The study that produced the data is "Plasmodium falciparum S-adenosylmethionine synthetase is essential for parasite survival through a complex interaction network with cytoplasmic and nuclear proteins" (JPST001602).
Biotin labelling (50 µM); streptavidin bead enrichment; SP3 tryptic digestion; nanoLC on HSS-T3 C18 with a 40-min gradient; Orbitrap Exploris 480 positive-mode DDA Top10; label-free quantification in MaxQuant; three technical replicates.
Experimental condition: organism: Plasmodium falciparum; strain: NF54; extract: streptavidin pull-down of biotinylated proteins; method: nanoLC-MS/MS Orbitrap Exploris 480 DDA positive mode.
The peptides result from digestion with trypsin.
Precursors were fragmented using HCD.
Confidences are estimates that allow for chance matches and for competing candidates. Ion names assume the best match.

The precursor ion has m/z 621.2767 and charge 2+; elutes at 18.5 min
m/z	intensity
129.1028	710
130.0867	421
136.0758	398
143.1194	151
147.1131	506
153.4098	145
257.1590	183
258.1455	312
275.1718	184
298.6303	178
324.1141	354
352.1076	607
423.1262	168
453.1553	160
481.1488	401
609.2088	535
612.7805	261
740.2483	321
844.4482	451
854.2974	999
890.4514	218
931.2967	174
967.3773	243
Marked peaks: 854.2974 -> b7; 129.1028 -> y1-H2O; 352.1076 -> b3; 609.2088 -> b5; 147.1131 -> y1; 130.0867 -> y1-NH3; 481.1488 -> b4; 324.1141 -> a3; 740.2483 -> b6; 258.1455 -> y2-NH3; 967.3773 -> b8; 275.1718 -> y2; 257.1590 -> y2-H2O; 453.1553 -> a4
Peptide matches:
1. C(pyrocam)AHEQMNIQK (prob. 0.70)